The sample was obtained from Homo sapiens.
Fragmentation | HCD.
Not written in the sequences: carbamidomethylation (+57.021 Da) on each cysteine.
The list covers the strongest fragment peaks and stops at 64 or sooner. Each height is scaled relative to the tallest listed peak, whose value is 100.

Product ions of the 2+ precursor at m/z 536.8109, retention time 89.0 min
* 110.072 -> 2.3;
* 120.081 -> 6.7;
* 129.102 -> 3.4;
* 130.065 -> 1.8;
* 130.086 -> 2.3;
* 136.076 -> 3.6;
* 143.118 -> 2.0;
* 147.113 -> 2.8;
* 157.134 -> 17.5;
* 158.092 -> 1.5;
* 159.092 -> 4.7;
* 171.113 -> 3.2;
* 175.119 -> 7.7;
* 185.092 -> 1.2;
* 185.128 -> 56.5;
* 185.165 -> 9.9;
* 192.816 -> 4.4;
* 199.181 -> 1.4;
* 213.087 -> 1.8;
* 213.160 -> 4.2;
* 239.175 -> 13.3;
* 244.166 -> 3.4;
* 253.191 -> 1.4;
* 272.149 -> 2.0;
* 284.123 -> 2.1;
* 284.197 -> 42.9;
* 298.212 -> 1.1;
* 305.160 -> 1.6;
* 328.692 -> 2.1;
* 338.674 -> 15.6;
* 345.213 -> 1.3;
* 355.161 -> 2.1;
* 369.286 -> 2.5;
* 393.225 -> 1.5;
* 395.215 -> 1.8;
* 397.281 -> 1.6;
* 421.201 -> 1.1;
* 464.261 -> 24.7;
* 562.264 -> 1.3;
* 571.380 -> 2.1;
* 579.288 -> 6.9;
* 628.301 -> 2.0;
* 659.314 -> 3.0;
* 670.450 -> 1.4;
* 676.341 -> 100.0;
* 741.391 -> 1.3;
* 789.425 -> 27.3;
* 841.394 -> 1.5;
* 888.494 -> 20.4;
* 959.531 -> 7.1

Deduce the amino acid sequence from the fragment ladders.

With m/z 536.8109 and charge 2+, the precursor has a neutral mass of 1071.607 Da.

The y-ion series, read from the C-terminus, with a start of 19.018 (water plus a proton):
y1 175.119: +156.101 = R
y3 393.225: +218.106 = possibly A + F (order not shown)
y4 464.261: +71.036 = A
y5 579.288: +115.027 = D
y6 676.341: +97.053 = P
y7 789.425: +113.084 = L/I
y8 888.494: +99.069 = V
y9 959.531: +71.037 = A
From the last y ion to the intact peptide (MH+): 113.08 = L/I

b ions in order from the N-terminus, measured from a proton (1.007):
b2 185.128: +184.121 = possibly A + L/I (order not shown)
b3 284.197: +99.069 = V
b4 397.281: +113.084 = L/I

Putting the steps together: LAVLPDA{218.106}R. This is not a full sequence. Mass does not tell L from I, so L stands for either.

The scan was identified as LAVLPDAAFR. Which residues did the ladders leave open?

218.106: AF, 218.106 by calculation
The whole peptide comes to 1071.608 Da, against 1071.607 measured.

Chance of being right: 99%
Annotation:
| m/z | ion |
|---|---|
| 175.119 | y1 |
| 393.225 | y3 |
| 464.261 | y4 |
| 579.288 | y5 |
| 676.341 | y6 |
| 338.674 | y6++ |
| 789.425 | y7 |
| 395.215 | y7++ |
| 888.494 | y8 |
| 959.531 | y9 |
| 185.128 | b2 |
| 284.197 | b3 |
| 397.281 | b4 |
| 158.092 | y1-NH3 |
| 305.160 | y2-NH3 |
| 562.264 | y5-NH3 |
| 659.314 | y6-NH3 |
| 157.134 | a2 |
| 369.286 | a4 |
| 143.118 | internal AV-CO |
| 171.113 | internal AV |
| 185.092 | internal PD-CO |
| 185.165 | internal VL-CO |
| 213.087 | internal PD |
| 213.160 | internal VL |
| 284.123 | internal PDA |
| 355.161 | internal PDAA |
| 120.081 | imm(F) |